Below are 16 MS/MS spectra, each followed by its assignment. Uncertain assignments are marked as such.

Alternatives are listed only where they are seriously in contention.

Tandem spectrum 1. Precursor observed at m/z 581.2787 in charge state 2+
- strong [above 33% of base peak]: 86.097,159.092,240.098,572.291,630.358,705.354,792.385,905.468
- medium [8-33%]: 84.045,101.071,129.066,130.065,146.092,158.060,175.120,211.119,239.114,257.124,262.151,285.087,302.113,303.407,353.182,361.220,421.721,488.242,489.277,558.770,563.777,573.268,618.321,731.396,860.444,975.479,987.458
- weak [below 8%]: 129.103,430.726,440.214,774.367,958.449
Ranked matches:
#1 WDETPKTER	almost certain, 99%
Modified residues: none
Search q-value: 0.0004
Residues whose order the peaks leave open: P5-E8
Peak assignments:
- 630.358: y5
- 159.092: Imm-W
- 860.444: y7
- 175.120: y1
- 975.479: y8
- 731.396: y6
- 488.242: y8++
- 84.045: Imm-E-H2O
- 302.113: b2
- 987.458: b8
- 421.721: y7-H2O++
- 958.449: y8-NH3
- 430.726: y7++

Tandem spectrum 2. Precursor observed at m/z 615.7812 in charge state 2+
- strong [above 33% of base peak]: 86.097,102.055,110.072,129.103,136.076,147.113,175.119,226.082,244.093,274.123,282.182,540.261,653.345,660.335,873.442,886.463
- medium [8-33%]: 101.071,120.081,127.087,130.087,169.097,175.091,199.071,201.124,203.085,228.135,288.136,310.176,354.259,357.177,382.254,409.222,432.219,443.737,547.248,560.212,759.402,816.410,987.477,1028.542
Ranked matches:
#1 ENGNYIMYAR	almost certain, 99%
Modified residues: none
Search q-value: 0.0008
Residues whose order the peaks leave open: E1-N2, G3-N4, Y8-A9
Peak assignments:
- 86.097: Imm-L/I
- 540.261: y4
- 175.119: y1
- 653.345: y5
- 244.093: b2
- 136.076: Imm-Y
- 226.082: b2-H2O
- 102.055: a1
- 816.410: y6
- 987.477: y8
- 409.222: y3
- 560.212: b5-H2O

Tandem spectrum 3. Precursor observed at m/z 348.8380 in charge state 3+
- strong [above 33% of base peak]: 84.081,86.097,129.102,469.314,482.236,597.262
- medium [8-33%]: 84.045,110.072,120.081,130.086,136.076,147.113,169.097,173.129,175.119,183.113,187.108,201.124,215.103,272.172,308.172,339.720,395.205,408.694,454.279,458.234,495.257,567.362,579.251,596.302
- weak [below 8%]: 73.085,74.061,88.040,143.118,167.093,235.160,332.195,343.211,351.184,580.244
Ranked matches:
#1 EVDDKDAPR	highly likely, 90%
Modified residues: none
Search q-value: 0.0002
Residues whose order the peaks leave open: E1-V2, D4-K5
Peak assignments:
- 84.081: Imm-K-NH3
- 175.119: y1
- 272.172: y2
- 201.124: a2
- 458.234: y4
- 408.694: y7++
- 84.045: Imm-E-H2O
- 343.211: y3
- 351.184: y6++
- 88.040: Imm-D

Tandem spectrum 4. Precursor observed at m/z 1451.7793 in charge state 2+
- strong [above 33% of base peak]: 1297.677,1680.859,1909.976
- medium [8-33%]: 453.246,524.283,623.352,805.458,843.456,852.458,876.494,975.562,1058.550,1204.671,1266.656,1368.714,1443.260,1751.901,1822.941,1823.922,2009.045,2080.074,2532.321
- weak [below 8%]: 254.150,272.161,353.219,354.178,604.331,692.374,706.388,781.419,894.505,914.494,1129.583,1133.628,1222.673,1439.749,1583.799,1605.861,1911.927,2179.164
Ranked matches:
#1 LASVPAGGAVAVSAAPGSAAPAAGSAPAAAEEKK	almost certain, 99%
Modified residues: none
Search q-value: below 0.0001
Residues whose order the peaks leave open: L1-S3, P5-A9, G17-S18, P21-A22, G24-S25, P27-A29, A30-K34
Peak assignments:
- 1680.859: y19
- 1297.677: y14
- 1909.976: y22
- 1266.656: y30++
- 843.456: y8
- 1751.901: y20
- 2080.074: y24
- 2009.045: y23
- 453.246: int(PAGGAV)
- 1204.671: b15-H2O
- 1368.714: y15
- 1822.941: y21
- 1058.550: y11
- 2532.321: y30
- 876.494: b11-H2O
- 1443.260: prec-NH3++
- 975.562: b12-H2O
- 805.458: b10-H2O
- 914.494: y9
- 354.178: int(PAGGA)
- 1439.749: y16
- 254.150: b3-H2O
- 1129.583: y12
- 1133.628: b14-H2O
- 2179.164: y25
- 706.388: b9-H2O
- 1605.861: b20
- 353.219: b4-H2O
- 894.505: b11
- 1222.673: b15
- 604.331: y5
- 1583.799: y18
- 272.161: b3

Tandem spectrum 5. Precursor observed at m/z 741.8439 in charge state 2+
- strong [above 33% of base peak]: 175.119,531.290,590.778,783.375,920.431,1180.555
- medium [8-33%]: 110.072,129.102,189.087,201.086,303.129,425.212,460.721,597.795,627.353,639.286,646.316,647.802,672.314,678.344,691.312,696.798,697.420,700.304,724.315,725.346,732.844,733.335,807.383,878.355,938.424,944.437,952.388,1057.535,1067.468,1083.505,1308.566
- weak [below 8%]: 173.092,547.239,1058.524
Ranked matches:
#1 TSNPYHHDQLDR	almost certain, 99%
Modified residues: none
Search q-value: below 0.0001
Residues whose order the peaks leave open: Q9-D11
Peak assignments:
- 590.778: y9++
- 783.375: y6
- 920.431: y7
- 175.119: y1
- 1180.555: y9
- 531.290: y4
- 733.335: prec-NH3++
- 732.844: prec-H2O++
- 110.072: Imm-H
- 647.802: y10++
- 460.721: y7++
- 646.316: y5
- 1083.505: y8
- 700.304: b6
- 952.388: b8
- 1308.566: b11
- 672.314: a6
- 639.286: y10-NH3++
- 189.087: b2
- 691.312: y11++
- 303.129: b3

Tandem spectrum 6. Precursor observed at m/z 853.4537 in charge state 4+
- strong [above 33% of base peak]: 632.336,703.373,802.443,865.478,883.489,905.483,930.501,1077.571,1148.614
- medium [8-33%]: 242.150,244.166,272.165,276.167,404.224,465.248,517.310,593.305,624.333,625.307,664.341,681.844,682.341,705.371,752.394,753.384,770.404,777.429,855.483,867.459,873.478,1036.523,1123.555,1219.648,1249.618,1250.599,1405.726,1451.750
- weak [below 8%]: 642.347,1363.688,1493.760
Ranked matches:
#1 LAEGTGLQIPPAAQQALQMSGSLAFGAVADLQTR	highly likely, 90%
Modified residues: none
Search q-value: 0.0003
Residues whose order the peaks leave open: L1-L7, P10-A24, T33-R34
Peak assignments:
- 703.373: y6
- 930.501: y9
- 883.489: b9
- 1077.571: y10
- 802.443: y7
- 632.336: y5
- 865.478: b9-H2O
- 873.478: y8
- 770.404: b8
- 517.310: y4
- 593.305: int(PPAAQQ)
- 752.394: b8-H2O
- 465.248: int(PPAAQ)
- 624.333: b7-H2O
- 404.224: y3
- 753.384: b8-NH3
- 276.167: y2
- 1123.555: y22-NH3++
- 242.150: int(LQ)
- 642.347: b7

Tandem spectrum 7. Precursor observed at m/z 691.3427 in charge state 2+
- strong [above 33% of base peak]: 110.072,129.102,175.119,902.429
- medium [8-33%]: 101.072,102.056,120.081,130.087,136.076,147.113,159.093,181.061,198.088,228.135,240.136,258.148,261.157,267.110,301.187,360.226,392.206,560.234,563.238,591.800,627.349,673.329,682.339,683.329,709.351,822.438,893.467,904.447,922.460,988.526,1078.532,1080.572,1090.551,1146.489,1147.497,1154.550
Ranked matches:
#1 VQNM[Oxidation]ALYADVGGK	almost certain, 99%
Modified residues: oxidation on M4
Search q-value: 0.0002
Residues whose order the peaks leave open: V1-Q2, N3-M4, Y7-D9
Peak assignments:
- 129.102: y1-H2O
- 136.076: Imm-Y
- 147.113: y1
- 709.351: y7
- 673.329: b6
- 893.467: y9
- 228.135: b2
- 682.339: prec-H2O++
- 101.072: Imm-Q
- 130.087: y1-NH3
- 1154.550: y11
- 261.157: y3
- 822.438: y8
- 1090.551: y11-CH4SO
- 360.226: y4

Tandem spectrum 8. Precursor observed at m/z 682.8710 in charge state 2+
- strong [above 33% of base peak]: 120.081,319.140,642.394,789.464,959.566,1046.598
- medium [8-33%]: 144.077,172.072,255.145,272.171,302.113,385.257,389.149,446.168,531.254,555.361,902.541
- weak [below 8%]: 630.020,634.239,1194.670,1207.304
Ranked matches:
#1 NGFSGLFSGLIPR	almost certain, 99%
Modified residues: none
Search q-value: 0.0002
Residues whose order the peaks leave open: N1-G2, G9-L10, P12-R13
Peak assignments:
- 1046.598: y10
- 789.464: y7
- 120.081: Imm-F
- 642.394: y6
- 959.566: y9
- 319.140: b3
- 272.171: y2
- 172.072: b2
- 555.361: y5
- 446.168: b5-NH3
- 385.257: y3
- 902.541: y8
- 255.145: y2-NH3
- 144.077: a2
- 302.113: b3-NH3
- 389.149: b4-NH3

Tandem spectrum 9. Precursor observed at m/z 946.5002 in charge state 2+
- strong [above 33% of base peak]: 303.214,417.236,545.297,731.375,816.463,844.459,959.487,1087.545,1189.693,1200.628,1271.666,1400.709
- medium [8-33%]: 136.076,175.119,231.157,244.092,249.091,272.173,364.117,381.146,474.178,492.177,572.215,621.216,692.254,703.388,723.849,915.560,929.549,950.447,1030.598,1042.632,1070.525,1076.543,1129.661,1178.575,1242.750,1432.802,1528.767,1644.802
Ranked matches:
#1 SKDEGWFLILGEVDKR	highly likely, 90%
Modified residues: none
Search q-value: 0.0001
Residues whose order the peaks leave open: S1-E4, G5-W6, L10-D14
Peak assignments:
- 303.214: y2
- 1189.693: y10
- 816.463: y7
- 929.549: y8
- 1042.632: y9
- 175.119: y1
- 1432.802: y12
- 1076.543: b9

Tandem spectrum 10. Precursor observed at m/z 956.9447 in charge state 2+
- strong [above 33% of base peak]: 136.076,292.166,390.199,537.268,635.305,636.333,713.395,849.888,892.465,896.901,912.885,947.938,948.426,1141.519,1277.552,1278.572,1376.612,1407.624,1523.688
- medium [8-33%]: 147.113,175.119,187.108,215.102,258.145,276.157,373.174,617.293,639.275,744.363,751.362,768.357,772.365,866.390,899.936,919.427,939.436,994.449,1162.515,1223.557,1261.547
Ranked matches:
#1 DVYKEHFQDDVFNEK	almost certain, 99%
Modified residues: none
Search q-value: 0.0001
Residues whose order the peaks leave open: D1-V2
Peak assignments:
- 1278.572: y10
- 948.426: prec-NH3++
- 1141.519: y9
- 537.268: y4
- 1407.624: y11
- 136.076: Imm-Y
- 390.199: y3
- 1277.552: b10
- 636.333: y5
- 1376.612: b11
- 849.888: y13++
- 292.166: int(YK)
- 635.305: b5
- 947.938: prec-H2O++
- 1523.688: b12
- 772.365: b6
- 258.145: y2-H2O
- 1162.515: b9
- 994.449: y8
- 187.108: a2
- 768.357: y12++
- 751.362: y6
- 147.113: y1
- 276.157: y2
- 639.275: b10++
- 919.427: b7
- 617.293: b5-H2O
- 866.390: y7
- 744.363: a6
- 215.102: b2
- 373.174: y3-NH3
- 1261.547: y10-NH3

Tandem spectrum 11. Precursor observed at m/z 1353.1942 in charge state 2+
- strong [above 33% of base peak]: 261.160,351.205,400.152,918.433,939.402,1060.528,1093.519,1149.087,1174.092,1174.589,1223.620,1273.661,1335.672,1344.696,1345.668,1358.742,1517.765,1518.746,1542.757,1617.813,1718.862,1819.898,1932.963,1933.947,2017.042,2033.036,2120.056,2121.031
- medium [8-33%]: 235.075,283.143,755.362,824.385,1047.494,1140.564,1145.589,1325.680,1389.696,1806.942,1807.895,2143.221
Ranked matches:
#1 IFVGGLSVNTTVEDVKQYFEQFGK	highly likely, 90%
Modified residues: none
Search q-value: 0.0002
Residues whose order the peaks leave open: I1-F2, V3-V8, N9-D14, K16-Q17, F19-Q21, F22-K24
Peak assignments:
- 1174.589: y9
- 1273.661: y10
- 1344.696: prec-NH3++
- 1932.963: y16
- 261.160: b2
- 918.433: y7
- 351.205: y3
- 755.362: y6

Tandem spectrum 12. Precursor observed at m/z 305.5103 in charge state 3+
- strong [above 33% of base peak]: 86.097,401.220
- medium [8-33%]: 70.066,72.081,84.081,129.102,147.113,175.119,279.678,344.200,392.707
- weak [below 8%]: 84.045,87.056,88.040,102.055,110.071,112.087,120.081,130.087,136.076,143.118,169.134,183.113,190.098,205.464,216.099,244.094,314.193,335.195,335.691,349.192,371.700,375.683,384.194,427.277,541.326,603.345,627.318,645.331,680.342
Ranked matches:
#1 LNENLRR	more likely than not, 80%
#2 something unlisted	less likely, 20%
Peak assignments:
- 86.097: Imm-L/I
- 401.220: y6++
- 392.707: y6-NH3++
- 175.119: y1
- 344.200: y5++
- 279.678: y4++
- 112.087: Imm-R-NH3
- 87.056: Imm-N
- 335.195: y5-H2O++
- 84.045: Imm-E-H2O
- 427.277: y3-NH3
- 541.326: y4-NH3
- 102.055: Imm-E
- 216.099: int(NE-CO)
- 244.094: int(NE)
- 314.193: y2-NH3
- 335.691: y5-NH3++

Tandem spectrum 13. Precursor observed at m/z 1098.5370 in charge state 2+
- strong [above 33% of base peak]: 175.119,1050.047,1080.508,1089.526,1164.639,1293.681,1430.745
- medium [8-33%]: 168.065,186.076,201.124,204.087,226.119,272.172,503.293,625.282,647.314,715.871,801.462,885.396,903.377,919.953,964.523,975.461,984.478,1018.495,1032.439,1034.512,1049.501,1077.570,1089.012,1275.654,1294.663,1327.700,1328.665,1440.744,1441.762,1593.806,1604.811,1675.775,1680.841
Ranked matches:
#1 EVEGTSYHESLYNALQSLR	almost certain, 99%
Modified residues: none
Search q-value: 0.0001
Residues whose order the peaks leave open: E1-V2, G4-T5, S10-L11, N13-L15, Q16-L18
Peak assignments:
- 1089.526: prec-H2O++
- 1293.681: y11
- 1430.745: y12
- 1164.639: y10
- 175.119: y1
- 964.523: y8
- 984.478: y17++
- 919.953: y16++
- 801.462: y7
- 903.377: b8
- 1593.806: y13
- 715.871: y12++
- 1032.439: b9
- 1680.841: y14
- 975.461: y17-H2O++
- 1675.775: b15-H2O
- 1275.654: y11-H2O
- 503.293: y4
- 201.124: a2

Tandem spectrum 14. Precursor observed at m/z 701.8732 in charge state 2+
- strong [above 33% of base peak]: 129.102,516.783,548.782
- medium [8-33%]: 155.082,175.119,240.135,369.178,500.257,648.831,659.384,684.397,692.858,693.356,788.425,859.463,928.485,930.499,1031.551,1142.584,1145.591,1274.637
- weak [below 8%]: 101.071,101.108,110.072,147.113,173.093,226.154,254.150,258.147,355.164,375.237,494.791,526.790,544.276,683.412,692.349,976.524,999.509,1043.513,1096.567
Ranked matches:
#1 KENTAAENGLTVR	almost certain, 99%
Modified residues: none
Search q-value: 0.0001
Residues whose order the peaks leave open: N8-L10, T11-V12
Peak assignments:
- 1145.591: y11
- 693.356: prec-NH3++
- 859.463: y8
- 930.499: y9
- 155.082: int(TA-H2O)
- 175.119: y1
- 692.858: prec-H2O++
- 1274.637: y12
- 240.135: b2-H2O
- 1031.551: y10
- 788.425: y7
- 659.384: y6
- 258.147: b2
- 544.276: b5
- 173.093: int(TA)
- 101.108: a1
- 375.237: y3
- 355.164: b3-NH3

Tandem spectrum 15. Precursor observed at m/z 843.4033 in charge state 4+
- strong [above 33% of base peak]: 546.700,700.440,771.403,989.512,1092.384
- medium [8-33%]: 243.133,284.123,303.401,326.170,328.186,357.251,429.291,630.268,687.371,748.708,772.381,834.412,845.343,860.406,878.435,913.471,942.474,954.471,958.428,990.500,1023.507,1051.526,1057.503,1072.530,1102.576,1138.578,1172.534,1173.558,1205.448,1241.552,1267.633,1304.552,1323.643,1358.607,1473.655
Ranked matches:
#1 M[Oxidation]YHDDDLADLVFPSSATADTSIFAGQNDPLK	about even, 60%
#2 something unlisted	about even, 40%
Peak assignments:
- 1092.384: b9
- 771.403: y7
- 989.512: y9
- 546.700: b9++
- 1304.552: b11
- 326.170: int(DPL)
- 357.251: y3
- 1102.576: y10
- 328.186: int(DLV)

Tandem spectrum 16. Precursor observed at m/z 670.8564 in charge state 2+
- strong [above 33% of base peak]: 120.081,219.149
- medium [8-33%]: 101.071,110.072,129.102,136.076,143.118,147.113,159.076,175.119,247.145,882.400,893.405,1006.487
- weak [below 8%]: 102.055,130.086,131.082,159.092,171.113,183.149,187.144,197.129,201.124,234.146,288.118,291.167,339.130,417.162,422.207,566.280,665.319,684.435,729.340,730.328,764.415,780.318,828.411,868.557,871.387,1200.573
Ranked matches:
#1 GISAALVYPFM[Oxidation]R	highly likely, 90%
Modified residues: oxidation on M11
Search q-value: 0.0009
Residues whose order the peaks leave open: G1-I2, S3-L6, P9-M11
Peak assignments:
- 120.081: Imm-F
- 136.076: Imm-Y
- 175.119: y1
- 143.118: a2
- 729.340: y5
- 171.113: b2
- 828.411: y6
- 764.415: y6-CH4SO
- 566.280: y4

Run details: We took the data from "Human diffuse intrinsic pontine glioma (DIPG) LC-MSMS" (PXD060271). The sample analysed here came from Homo sapiens. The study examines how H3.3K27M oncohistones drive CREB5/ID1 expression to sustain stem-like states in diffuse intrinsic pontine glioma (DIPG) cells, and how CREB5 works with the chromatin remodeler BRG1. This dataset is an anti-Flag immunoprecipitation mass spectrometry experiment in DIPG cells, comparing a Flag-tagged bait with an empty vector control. The sample: material: cells; extract: anti-Flag immunoprecipitation. Proteolysis was carried out with trypsin. These are HCD spectra acquired on Q Exactive HF.